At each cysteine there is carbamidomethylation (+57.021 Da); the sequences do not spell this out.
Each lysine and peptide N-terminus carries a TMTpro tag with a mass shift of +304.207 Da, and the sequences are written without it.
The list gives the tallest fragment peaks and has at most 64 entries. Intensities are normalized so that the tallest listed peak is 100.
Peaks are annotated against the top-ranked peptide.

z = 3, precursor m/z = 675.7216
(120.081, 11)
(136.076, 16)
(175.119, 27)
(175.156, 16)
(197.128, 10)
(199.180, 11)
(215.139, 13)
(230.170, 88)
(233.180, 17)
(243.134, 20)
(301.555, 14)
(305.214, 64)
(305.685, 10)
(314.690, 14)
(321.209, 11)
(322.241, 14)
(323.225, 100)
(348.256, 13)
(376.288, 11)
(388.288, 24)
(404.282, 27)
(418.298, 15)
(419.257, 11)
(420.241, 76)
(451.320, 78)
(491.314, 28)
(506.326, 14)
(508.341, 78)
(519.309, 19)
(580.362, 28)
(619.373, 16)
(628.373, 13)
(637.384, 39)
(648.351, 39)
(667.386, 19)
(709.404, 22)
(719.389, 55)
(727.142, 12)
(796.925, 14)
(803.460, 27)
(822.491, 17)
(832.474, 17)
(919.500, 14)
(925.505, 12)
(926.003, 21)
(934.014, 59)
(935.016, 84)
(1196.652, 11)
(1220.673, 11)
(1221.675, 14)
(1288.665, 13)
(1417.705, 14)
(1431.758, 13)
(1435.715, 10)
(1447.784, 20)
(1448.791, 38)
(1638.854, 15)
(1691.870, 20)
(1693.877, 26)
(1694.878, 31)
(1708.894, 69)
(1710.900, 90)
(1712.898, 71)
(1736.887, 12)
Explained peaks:
m/z 451.320: y1 +K
m/z 580.362: y2 +E
m/z 709.404: y3 +E
m/z 822.491: y4 +L
m/z 803.460: y11++
m/z 420.241: b1 +D
m/z 519.309: b2 +V
m/z 648.351: b3 +E
m/z 719.389: b4 +A
m/z 832.474: b5 +L
m/z 919.500: b6 +S
m/z 491.314: a2
m/z 305.214: tag ion
Call: DVEALSQRLEEK
Assignment confidence: confident, 99%
Alternative assignments: none
Modifications: only the fixed ones
Formula: C75[13C]14H151N19[15N]4O29
Calculated monoisotopic mass: 2024.1399 Da
Bonds covered: 10 of 11
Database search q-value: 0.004
Taxon: Rattus norvegicus
Neutral mass: 2024.143 Da

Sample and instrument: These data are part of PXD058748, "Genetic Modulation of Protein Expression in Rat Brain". Organism of origin: Rattus norvegicus. Sample details: material: whole brain. Proteolysis: trypsin. The fragmentation method was HCD, and the measurements were made on Orbitrap Fusion.